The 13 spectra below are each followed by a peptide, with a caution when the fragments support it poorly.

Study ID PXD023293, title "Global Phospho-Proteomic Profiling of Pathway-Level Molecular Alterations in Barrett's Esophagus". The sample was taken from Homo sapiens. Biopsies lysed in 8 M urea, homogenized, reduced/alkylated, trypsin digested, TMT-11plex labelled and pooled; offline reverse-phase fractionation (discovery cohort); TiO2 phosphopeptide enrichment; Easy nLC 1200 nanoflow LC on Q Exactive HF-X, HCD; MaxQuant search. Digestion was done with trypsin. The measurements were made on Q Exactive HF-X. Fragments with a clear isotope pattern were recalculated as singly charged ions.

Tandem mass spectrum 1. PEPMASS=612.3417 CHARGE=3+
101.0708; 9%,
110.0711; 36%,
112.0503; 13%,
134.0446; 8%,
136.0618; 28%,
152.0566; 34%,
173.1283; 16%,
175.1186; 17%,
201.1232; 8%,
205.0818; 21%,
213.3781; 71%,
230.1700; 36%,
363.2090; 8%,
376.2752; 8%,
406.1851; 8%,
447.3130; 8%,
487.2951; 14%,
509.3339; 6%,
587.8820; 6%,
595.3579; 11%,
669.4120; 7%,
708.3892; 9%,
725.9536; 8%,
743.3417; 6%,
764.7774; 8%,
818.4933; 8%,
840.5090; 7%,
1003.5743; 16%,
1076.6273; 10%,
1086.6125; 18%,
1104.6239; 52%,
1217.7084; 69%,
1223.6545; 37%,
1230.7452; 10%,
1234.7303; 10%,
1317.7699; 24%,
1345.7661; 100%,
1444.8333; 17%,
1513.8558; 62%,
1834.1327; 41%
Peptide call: (+229.16)-K(+229.16)QC(+57.02)QTLQVSVAD
Probability: 99%
Also possible: none close
Modified residues: a TMT 6/10/11-plex tag on the N-terminus, a TMT 6/10/11-plex tag on K1 and carbamidomethylation on C3
Explained intensity: 50%
Peak identities: 101.0708 -> immonium Q, 134.0446 -> y1, 205.0818 -> y2, 230.1700 -> whole tag, 1003.5743 -> b4, 1076.6273 -> a5, 1086.6125 -> b5-H2O, 1104.6239 -> b5, 1217.7084 -> b6, 1317.7699 -> a7, 1345.7661 -> b7, 1444.8333 -> b8, 1513.8558 -> b9-H2O

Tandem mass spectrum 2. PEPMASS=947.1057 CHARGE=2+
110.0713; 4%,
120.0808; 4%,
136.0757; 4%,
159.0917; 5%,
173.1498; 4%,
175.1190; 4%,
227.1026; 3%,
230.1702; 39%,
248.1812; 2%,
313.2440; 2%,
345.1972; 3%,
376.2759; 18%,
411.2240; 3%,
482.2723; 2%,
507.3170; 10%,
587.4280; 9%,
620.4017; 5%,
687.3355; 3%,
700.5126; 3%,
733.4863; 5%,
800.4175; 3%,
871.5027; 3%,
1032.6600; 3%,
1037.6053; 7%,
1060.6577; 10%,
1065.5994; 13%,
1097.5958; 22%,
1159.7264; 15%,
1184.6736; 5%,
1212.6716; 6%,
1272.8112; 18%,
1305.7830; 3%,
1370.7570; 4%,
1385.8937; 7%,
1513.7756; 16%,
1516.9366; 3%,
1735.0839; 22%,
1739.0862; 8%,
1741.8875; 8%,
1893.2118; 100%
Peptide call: (+229.16)-K(+229.16)LSSWVLLMK(+229.16) with an M+1 precursor
Probability: 99%
Also possible: none close
Modified residues: a TMT 6/10/11-plex tag on the N-terminus, a TMT 6/10/11-plex tag on K1 and a TMT 6/10/11-plex tag on K10
Explained intensity: 37%
Peak identities: 159.0917 -> immonium W, 230.1702 -> whole tag, 376.2759 -> y1, 507.3170 -> y2, 587.4280 -> b1, 620.4017 -> y3, 700.5126 -> b2, 733.4863 -> y4, 1032.6600 -> a5, 1060.6577 -> b5, 1159.7264 -> b6, 1272.8112 -> b7, 1305.7830 -> y9, 1385.8937 -> b8, 1516.9366 -> b9

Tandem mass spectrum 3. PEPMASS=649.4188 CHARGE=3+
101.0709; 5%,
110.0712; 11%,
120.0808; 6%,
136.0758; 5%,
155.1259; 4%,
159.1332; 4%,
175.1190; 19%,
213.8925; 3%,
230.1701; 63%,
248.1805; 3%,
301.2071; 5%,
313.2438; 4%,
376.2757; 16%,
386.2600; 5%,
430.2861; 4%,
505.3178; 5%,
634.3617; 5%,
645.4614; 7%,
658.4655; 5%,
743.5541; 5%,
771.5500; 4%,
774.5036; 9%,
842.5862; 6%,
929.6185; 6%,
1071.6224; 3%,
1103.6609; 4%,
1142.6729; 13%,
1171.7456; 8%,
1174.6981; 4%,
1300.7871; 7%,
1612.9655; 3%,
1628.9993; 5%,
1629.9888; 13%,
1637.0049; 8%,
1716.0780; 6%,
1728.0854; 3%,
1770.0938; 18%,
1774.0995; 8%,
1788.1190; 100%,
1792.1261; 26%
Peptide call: (+229.16)-AK(+229.16)LASLEELK(+229.16)R with an M+1 precursor
Probability: 99%
Also possible: none close
Modified residues: a TMT 6/10/11-plex tag on the N-terminus, a TMT 6/10/11-plex tag on K2 and a TMT 6/10/11-plex tag on K10
Explained intensity: 35%
Peak identities: 175.1190 -> y1, 230.1701 -> whole tag, 301.2071 -> b1, 645.4614 -> y3, 658.4655 -> b2, 743.5541 -> a3, 771.5500 -> b3, 774.5036 -> y4, 842.5862 -> b4, 929.6185 -> b5, 1103.6609 -> y7, 1171.7456 -> b7, 1174.6981 -> y8, 1300.7871 -> b8

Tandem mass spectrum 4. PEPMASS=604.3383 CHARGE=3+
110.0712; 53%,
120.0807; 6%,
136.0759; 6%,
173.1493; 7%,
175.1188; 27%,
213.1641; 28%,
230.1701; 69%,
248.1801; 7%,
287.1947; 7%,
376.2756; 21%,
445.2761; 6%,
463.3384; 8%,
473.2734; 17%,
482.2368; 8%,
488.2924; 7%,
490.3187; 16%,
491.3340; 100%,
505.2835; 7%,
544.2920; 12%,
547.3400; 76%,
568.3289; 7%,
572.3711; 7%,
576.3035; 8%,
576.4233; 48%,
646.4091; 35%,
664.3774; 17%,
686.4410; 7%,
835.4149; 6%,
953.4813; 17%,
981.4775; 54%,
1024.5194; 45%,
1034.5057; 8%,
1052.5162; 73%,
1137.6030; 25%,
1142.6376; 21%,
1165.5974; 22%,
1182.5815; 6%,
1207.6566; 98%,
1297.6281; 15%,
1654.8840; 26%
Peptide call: (+229.16)-RGFSC(+57.02)GSAIVGGGK(+229.16)
Probability: 90%
Also possible: none close
Modified residues: a TMT 6/10/11-plex tag on the N-terminus, carbamidomethylation on C5 and a TMT 6/10/11-plex tag on K14
Explained intensity: 46%
Peak identities: 120.0807 -> immonium F, 230.1701 -> whole tag, 376.2756 -> y1, 482.2368 -> b7-H2O²⁺, 490.3187 -> y3, 547.3400 -> y4, 646.4091 -> y5, 953.4813 -> a7, 981.4775 -> b7, 1024.5194 -> a8, 1034.5057 -> b8-H2O, 1052.5162 -> b8, 1137.6030 -> a9, 1165.5974 -> b9

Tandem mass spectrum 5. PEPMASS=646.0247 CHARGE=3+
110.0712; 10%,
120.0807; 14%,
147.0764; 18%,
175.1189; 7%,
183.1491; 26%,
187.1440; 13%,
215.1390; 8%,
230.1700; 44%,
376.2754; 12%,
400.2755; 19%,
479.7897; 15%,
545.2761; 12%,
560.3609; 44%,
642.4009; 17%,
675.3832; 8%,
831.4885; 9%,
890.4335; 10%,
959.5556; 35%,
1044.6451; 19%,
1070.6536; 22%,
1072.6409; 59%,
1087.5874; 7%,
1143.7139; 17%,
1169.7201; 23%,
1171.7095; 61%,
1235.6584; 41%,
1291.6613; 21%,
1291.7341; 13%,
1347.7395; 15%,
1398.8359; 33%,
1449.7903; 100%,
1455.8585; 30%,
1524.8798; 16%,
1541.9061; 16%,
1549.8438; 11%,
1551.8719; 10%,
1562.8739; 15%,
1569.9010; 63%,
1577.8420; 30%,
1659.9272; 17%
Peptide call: (+229.16)-GLPFGC(+57.02)TK(+229.16)EEIVQ
Probability: 35%
Also possible: other (65%)
Peak identities: 120.0807 -> immonium F, 147.0764 -> y1, 230.1700 -> whole tag, 400.2755 -> b2, 1235.6584 -> y8, 1549.8438 -> a10, 1577.8420 -> b10

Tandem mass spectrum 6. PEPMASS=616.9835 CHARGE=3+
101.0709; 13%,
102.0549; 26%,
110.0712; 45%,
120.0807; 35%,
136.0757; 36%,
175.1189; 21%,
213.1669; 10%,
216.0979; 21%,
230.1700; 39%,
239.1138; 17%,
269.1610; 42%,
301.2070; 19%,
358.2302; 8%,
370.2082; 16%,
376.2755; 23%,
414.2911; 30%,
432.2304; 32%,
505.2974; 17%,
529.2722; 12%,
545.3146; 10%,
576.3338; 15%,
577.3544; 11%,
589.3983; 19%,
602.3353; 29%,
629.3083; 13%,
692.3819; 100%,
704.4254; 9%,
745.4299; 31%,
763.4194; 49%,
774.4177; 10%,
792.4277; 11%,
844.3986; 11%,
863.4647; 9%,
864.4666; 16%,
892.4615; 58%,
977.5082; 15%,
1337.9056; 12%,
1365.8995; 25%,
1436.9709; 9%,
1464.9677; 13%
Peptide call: (+229.16)-ALYDAELSQMQTHI
Probability: 99%
Also possible: none close
Modified residues: a TMT 6/10/11-plex tag on the N-terminus
Explained intensity: 60%
Peak identities: 101.0709 -> immonium Q, 102.0549 -> immonium E, 110.0712 -> immonium H, 136.0757 -> immonium Y, 216.0979 -> int SQ, 230.1700 -> whole tag, 239.1138 -> int TH, 269.1610 -> y2, 301.2070 -> b1, 370.2082 -> y3, 414.2911 -> b2, 577.3544 -> b3, 629.3083 -> y5, 692.3819 -> b4, 763.4194 -> b5, 844.3986 -> y7, 864.4666 -> a6, 892.4615 -> b6

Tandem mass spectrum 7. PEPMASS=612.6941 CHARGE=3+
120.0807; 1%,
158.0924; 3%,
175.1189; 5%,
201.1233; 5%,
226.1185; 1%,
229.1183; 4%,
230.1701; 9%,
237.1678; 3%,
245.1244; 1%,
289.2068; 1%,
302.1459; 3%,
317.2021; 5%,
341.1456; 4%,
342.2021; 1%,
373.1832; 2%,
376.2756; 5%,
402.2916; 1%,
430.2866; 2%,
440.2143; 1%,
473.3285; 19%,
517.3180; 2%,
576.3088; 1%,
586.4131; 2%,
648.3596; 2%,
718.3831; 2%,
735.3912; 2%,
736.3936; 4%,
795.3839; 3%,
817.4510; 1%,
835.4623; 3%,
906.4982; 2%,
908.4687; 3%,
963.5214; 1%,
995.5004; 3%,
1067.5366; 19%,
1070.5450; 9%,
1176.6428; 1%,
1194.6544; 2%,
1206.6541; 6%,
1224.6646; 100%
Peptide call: DLLADPQDVGLLLPK(+229.16)
Probability: 65%
Also possible: other (35%)
Peak identities: 201.1233 -> a2, 229.1183 -> b2, 230.1701 -> whole tag, 237.1678 -> y2²⁺, 342.2021 -> b3, 376.2756 -> y1, 473.3285 -> y2, 586.4131 -> y3

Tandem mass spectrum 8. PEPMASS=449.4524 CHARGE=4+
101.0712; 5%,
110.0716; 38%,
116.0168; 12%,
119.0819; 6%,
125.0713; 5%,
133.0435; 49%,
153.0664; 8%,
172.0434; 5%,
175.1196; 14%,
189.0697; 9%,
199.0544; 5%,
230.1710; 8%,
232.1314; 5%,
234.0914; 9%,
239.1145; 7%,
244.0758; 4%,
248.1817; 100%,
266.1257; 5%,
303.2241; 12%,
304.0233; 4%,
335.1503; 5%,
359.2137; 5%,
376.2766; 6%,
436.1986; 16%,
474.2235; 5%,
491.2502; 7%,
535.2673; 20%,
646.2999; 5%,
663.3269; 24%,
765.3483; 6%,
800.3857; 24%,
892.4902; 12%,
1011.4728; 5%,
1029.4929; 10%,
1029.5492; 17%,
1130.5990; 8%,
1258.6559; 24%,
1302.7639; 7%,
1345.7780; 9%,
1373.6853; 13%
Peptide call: (+229.16)-C(+57.02)TC(+57.02)N(+0.98)GATHQVTC(+57.02)R
Probability: 90%
Also possible: none close
Modified residues: a TMT 6/10/11-plex tag on the N-terminus, carbamidomethylation on C1, carbamidomethylation on C3, deamidation on N4 and carbamidomethylation on C12
Explained intensity: 43%
Peak identities: 101.0712 -> immonium Q, 110.0716 -> immonium H, 133.0435 -> immonium C(cam), 175.1196 -> y1, 230.1710 -> whole tag, 335.1503 -> y2, 436.1986 -> y3, 491.2502 -> b2, 535.2673 -> y4, 646.2999 -> y5-NH3, 663.3269 -> y5, 800.3857 -> y6, 1011.4728 -> y9-H2O, 1029.4929 -> y9

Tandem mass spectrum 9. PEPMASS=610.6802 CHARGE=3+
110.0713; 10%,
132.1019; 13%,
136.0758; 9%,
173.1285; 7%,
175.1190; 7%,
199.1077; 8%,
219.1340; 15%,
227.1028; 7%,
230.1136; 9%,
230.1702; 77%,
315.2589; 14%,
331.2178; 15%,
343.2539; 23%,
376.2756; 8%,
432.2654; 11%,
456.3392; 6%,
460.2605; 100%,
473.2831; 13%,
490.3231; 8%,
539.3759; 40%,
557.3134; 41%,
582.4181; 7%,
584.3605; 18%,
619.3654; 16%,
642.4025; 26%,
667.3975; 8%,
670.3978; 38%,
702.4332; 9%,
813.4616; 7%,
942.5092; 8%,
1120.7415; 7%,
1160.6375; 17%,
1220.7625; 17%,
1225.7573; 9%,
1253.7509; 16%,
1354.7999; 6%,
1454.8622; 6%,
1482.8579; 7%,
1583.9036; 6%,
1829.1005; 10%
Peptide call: (+229.16)-TEPLPEK(+229.16)TQESL
Probability: 99%
Also possible: none close
Modified residues: a TMT 6/10/11-plex tag on the N-terminus and a TMT 6/10/11-plex tag on K7
Explained intensity: 67%
Peak identities: 132.1019 -> y1, 199.1077 -> int EP-CO, 219.1340 -> y2, 227.1028 -> int EP, 230.1136 -> int TQ, 230.1702 -> whole tag, 331.2178 -> b1, 432.2654 -> a2, 460.2605 -> b2, 557.3134 -> b3, 584.3605 -> int PEK(+229.16), 642.4025 -> a4, 670.3978 -> b4, 813.4616 -> int PEK(+229.16)TQ, 942.5092 -> int PEK(+229.16)TQE, 1160.6375 -> y8, 1225.7573 -> a7, 1253.7509 -> b7, 1354.7999 -> b8, 1454.8622 -> a9, 1482.8579 -> b9

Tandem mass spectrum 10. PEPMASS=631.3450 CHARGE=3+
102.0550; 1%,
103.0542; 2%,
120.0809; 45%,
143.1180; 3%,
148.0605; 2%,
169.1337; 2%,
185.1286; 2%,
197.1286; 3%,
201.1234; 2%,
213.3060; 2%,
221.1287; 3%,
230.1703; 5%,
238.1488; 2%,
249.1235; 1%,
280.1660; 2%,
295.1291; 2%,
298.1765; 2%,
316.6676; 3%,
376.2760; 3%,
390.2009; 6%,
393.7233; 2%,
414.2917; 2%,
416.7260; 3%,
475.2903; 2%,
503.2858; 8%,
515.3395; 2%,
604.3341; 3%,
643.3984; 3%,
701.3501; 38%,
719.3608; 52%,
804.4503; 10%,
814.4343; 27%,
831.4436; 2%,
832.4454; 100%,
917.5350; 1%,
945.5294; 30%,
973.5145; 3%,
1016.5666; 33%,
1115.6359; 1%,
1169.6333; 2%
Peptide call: (+229.16)-LATQSNEITIPVTFE
Probability: 85%
Also possible: other (15%)
Modified residues: a TMT 6/10/11-plex tag on the N-terminus
Explained intensity: 16%
Peak identities: 102.0550 -> immonium E, 120.0809 -> immonium F, 148.0605 -> y1, 230.1703 -> whole tag, 295.1291 -> y2, 414.2917 -> b2, 515.3395 -> b3, 643.3984 -> b4, 973.5145 -> b7, 1169.6333 -> b9-H2O

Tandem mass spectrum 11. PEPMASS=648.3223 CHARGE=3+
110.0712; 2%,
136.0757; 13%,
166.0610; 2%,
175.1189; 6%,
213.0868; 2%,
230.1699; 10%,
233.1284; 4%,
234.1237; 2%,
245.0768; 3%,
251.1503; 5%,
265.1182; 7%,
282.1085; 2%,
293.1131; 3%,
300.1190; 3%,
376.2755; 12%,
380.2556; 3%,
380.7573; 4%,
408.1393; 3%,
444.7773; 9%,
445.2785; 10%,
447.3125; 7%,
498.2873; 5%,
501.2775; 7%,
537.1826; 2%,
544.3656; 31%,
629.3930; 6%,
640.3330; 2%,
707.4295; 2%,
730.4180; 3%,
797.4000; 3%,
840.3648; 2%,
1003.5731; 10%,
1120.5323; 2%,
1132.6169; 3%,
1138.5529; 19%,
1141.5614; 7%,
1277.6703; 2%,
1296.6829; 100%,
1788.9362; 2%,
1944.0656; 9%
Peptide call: LHPC(+57.02)TSSGPDSPYPAK(+229.16)
Probability: 90%
Also possible: none close
Modified residues: carbamidomethylation on C4 and a TMT 6/10/11-plex tag on K16
Explained intensity: 27%
Peak identities: 110.0712 -> immonium H, 136.0757 -> immonium Y, 230.1699 -> whole tag, 251.1503 -> b2, 282.1085 -> int PDS-H2O, 300.1190 -> int PDS, 376.2755 -> y1, 447.3125 -> y2, 544.3656 -> y3, 707.4295 -> y4, 840.3648 -> b8

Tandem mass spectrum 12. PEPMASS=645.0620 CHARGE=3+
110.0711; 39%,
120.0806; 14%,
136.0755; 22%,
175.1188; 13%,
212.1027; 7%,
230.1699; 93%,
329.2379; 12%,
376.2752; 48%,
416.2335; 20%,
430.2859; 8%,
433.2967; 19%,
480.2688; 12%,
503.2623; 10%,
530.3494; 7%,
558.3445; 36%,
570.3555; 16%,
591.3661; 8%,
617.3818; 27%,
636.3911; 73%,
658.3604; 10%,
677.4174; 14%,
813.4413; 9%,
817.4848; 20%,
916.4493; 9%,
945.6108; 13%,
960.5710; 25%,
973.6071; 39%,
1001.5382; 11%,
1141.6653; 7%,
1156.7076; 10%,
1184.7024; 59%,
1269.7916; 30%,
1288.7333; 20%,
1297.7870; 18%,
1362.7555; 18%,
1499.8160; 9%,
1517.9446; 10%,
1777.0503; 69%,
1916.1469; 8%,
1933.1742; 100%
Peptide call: (+229.16)-ADSLK(+229.16)PNIPYK(+229.16)
Probability: 99%
Also possible: none close
Modified residues: a TMT 6/10/11-plex tag on the N-terminus, a TMT 6/10/11-plex tag on K5 and a TMT 6/10/11-plex tag on K11
Explained intensity: 57%
Peak identities: 136.0755 -> immonium Y, 230.1699 -> whole tag, 376.2752 -> y1, 416.2335 -> b2, 503.2623 -> b3, 636.3911 -> y3, 945.6108 -> a5, 960.5710 -> y6, 973.6071 -> b5, 1156.7076 -> a7, 1184.7024 -> b7, 1269.7916 -> a8, 1297.7870 -> b8, 1517.9446 -> y9, 1933.1742 -> p

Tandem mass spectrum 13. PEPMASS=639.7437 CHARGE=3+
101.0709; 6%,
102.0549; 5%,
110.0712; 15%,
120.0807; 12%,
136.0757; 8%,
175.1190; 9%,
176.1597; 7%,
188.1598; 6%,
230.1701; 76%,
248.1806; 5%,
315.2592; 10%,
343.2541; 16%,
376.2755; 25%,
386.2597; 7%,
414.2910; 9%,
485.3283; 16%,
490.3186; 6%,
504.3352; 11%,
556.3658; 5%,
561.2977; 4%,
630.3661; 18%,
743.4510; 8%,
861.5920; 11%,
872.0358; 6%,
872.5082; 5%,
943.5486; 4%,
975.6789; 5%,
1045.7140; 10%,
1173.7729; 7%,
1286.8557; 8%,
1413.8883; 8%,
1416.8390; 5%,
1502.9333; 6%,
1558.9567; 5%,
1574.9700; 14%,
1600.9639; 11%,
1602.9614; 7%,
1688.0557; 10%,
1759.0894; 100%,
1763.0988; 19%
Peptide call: (+229.16)-LASELQALK(+229.16)QK(+229.16) with an M+1 precursor
Probability: 99%
Also possible: none close
Modified residues: a TMT 6/10/11-plex tag on the N-terminus, a TMT 6/10/11-plex tag on K9 and a TMT 6/10/11-plex tag on K11
Explained intensity: 43%
Peak identities: 101.0709 -> immonium Q, 102.0549 -> immonium E, 230.1701 -> whole tag, 315.2592 -> a1, 343.2541 -> b1, 376.2755 -> y1, 414.2910 -> b2, 504.3352 -> y2, 630.3661 -> b4, 743.4510 -> b5, 861.5920 -> y3, 1045.7140 -> y5, 1173.7729 -> y6, 1286.8557 -> y7, 1502.9333 -> y9